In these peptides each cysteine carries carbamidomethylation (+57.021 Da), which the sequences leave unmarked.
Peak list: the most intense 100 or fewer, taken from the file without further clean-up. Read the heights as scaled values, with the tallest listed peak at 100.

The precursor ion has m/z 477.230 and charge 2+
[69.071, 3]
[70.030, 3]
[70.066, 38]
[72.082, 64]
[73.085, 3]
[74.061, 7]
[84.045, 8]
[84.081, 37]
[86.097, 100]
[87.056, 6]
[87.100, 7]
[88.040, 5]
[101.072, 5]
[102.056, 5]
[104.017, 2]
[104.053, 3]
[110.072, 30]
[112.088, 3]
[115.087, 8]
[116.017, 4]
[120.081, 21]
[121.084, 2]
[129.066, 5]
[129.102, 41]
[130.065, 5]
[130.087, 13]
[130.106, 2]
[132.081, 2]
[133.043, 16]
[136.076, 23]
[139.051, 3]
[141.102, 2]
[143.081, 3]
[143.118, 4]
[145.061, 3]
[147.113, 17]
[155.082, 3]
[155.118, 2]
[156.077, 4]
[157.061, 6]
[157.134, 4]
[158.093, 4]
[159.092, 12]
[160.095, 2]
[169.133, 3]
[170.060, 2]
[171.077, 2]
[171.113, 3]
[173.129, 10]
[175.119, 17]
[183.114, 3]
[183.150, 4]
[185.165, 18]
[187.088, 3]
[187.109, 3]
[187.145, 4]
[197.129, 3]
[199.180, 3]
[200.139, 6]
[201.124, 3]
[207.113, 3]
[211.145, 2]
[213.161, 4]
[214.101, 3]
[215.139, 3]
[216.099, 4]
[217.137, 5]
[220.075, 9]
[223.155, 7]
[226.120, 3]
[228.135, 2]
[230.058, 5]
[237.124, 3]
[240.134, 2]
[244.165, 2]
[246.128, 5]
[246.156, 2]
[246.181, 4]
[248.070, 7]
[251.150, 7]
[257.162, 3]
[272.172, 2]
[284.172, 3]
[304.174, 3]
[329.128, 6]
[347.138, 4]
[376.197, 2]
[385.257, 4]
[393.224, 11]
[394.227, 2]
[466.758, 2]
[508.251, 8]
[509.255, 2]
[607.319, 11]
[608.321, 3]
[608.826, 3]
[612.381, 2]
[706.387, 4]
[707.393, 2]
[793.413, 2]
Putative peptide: CSVVDFAR
Match confidence: firm
Competing matches: none
Calculated mass: 952.4437 Da
Share of listed intensity explained: 27%
Backbone bonds with an ion: 7 of 7
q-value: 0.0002
Neutral mass: 952.445 Da
Order not shown by the fragments: none
Ion assignments: 175.119 y1, 246.156 y2, 393.224 y3, 508.251 y4, 607.319 y5, 706.387 y6, 793.413 y7, 248.070 b2, 347.138 b3, 158.093 y1-NH3, 376.197 y3-NH3, 230.058 b2-H2O, 329.128 b3-H2O, 133.043 a1, 220.075 a2, 72.082 V immonium, 88.040 D immonium, 112.088 R-NH3 immonium, 120.081 F immonium, 73.085 V immonium M+1, 121.084 F immonium M+1, 394.227 y3 M+1, 509.255 y4 M+1, 608.321 y5 M+1, 707.393 y6 M+1

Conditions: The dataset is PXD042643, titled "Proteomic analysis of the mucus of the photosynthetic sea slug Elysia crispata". In terms of species, the sample is from Elysia crispata. Sample details: material: mucus; time: adult. The protease here was trypsin. MS2 spectra: HCD, acquired on Q Exactive.